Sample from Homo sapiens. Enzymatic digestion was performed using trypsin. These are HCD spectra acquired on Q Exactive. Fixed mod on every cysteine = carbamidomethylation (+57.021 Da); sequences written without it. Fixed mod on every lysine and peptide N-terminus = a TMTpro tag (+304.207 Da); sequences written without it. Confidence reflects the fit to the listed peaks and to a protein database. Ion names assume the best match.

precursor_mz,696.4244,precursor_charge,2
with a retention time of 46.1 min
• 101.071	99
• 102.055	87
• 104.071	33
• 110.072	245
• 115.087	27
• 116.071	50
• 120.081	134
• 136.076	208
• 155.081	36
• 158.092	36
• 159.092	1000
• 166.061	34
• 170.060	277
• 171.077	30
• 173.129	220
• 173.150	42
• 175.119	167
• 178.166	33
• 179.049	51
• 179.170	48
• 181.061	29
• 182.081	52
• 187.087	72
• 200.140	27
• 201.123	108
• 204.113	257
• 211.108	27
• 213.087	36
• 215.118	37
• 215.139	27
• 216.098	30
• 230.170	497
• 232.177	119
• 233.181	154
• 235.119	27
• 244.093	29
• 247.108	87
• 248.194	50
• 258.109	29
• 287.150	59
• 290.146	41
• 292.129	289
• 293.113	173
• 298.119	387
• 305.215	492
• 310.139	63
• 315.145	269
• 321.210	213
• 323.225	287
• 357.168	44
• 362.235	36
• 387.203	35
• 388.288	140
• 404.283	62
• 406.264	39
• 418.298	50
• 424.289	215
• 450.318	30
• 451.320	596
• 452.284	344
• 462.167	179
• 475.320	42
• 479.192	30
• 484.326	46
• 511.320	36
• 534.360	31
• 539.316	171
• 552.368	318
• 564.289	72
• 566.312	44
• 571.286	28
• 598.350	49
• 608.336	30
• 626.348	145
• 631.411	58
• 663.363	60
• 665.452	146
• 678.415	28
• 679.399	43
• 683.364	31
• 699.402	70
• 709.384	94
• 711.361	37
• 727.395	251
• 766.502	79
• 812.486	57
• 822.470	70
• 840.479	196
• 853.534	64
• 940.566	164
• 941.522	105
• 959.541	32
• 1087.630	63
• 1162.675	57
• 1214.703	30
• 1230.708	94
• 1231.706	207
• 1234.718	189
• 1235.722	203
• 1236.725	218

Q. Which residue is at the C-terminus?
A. That is lysine (K).

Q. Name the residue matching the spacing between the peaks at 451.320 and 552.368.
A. Between the peaks lies a gap of 101.048, matching threonine (T), for which the residue mass is 101.048.

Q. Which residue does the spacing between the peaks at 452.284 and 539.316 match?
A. Measured gap 87.032 versus residue mass 87.032: a match to serine (S).

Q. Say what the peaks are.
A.
Imm-F: 120.081
tag ion: 305.215
a1: 424.289
y1: 451.320
b1: 452.284
a2: 511.320
y2-H2O: 534.360
b2: 539.316
y2: 552.368
a3: 598.350
b3-H2O: 608.336
b3: 626.348
y3: 665.452
a4: 699.402
b4-H2O: 709.384
b4: 727.395
y4: 766.502
a5: 812.486
b5-H2O: 822.470
b5: 840.479
y5: 853.534
y6: 940.566
b6: 941.522

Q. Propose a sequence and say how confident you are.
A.
- FSSTLTK	99%

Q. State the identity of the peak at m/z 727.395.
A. The signal at m/z 727.395 is annotated b4: the first 4 residues (FSST), charge 1+.

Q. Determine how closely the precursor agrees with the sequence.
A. Computed m/z 696.4231, giving +1.8 ppm error.